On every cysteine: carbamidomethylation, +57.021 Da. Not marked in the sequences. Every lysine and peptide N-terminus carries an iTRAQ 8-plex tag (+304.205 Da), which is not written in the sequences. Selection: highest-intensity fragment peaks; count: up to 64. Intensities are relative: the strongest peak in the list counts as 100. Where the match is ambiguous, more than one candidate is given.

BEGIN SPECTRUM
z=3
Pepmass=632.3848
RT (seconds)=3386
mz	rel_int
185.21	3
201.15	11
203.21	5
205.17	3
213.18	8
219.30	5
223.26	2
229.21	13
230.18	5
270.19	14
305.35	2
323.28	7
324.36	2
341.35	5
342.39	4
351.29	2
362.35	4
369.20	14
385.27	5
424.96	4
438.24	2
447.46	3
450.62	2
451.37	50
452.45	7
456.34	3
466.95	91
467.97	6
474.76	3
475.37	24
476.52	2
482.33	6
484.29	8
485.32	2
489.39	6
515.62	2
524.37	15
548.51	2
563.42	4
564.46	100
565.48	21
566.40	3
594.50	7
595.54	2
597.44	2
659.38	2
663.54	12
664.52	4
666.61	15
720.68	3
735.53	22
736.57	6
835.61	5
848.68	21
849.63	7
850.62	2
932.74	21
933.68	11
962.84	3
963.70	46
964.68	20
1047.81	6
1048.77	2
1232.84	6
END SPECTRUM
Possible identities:
1) GLFIIDPN(deam)GVIK (confidence 0.98)
Modified residues: deamidation on N8
Chemical formula: C75[13C]14H147N19[15N]2O23
Theoretical neutral mass: 1894.1389 Da
Precursor mass error: -3.3 ppm
Explained intensity: 76%
Backbone bonds with an ion: 10 of 11
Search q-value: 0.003
Protein match: Thioredoxin-dependent peroxide reductase, mitochondrial (Prdx3, Q9Z0V6)
Measured neutral mass: 1894.133 Da
Residues whose order the peaks leave open: F3-I4
Marked peaks: 362.35 b1 | 447.46 a2 | 451.37 y1 | 452.45 y1 M+1 | 466.95 y6^2 | 475.37 b2 | 476.52 b2 M+1 | 482.33 b6^2 | 524.37 y7^2 | 564.46 y2 | 565.48 y2 M+1 | 594.50 a3 | 663.54 y3 | 664.52 y3 M+1 | 666.61 b10^2 | 720.68 y4 | 735.53 b4 | 736.57 b4 M+1 | 835.61 y5 | 848.68 b5 | 849.63 b5 M+1 | 932.74 y6 | 933.68 y6 M+1 | 963.70 b6 | 964.68 b6 M+1 | 1047.81 y7 | 1048.77 y7 M+1 | 1232.84 b9

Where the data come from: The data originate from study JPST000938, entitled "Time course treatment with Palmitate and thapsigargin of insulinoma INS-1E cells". The sample was sourced from Rattus rattus. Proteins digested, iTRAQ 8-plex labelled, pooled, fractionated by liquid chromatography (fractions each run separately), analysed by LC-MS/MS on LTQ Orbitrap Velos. Digestion enzyme: trypsin. These are CID spectra acquired on LTQ Orbitrap Velos. Expect fragment mass errors of up to 0.5 m/z.